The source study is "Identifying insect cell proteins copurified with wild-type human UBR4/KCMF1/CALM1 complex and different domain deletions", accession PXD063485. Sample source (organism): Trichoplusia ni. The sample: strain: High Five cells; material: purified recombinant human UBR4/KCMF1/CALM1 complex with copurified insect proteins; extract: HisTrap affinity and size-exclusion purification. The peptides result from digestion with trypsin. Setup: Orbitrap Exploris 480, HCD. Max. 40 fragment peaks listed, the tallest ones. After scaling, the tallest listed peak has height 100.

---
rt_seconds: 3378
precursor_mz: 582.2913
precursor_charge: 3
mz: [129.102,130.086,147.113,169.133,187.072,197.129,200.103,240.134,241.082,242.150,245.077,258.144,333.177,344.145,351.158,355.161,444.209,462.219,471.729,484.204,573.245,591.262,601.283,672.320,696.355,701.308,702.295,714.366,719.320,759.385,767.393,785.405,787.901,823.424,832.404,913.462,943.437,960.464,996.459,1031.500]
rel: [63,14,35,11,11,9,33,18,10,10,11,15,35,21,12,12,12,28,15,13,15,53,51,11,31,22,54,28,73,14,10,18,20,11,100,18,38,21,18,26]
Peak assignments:
147.113	y1
333.177	y3
462.219	y4
591.262	y5
719.320	y6
832.404	y7
960.464	y8
1031.500	y9
258.144	b2
601.283	b5
714.366	b6
785.405	b7
913.462	b8
129.102	y1-H2O
130.086	y1-NH3
444.209	y4-H2O
573.245	y5-H2O
701.308	y6-H2O
702.295	y6-NH3
351.158	y6-H2O^2+
943.437	y8-NH3
471.729	y8-H2O^2+
240.134	b2-H2O
355.161	b3-H2O
484.204	b4-H2O
696.355	b6-H2O
767.393	b7-H2O
187.072	int EG
200.103	int AQ
242.150	int QL
245.077	int DE
344.145	int DEV
Best hit: EKDEVIAQLQEEGEK (99%)
Intensity explained: 90%
Backbone bonds with an ion: 10 of 14
Protein: TATA element modulatory factor (LOC113498367, A0A7E5W0R4)
Position in protein: 669-683
Neutral mass: 1743.852 Da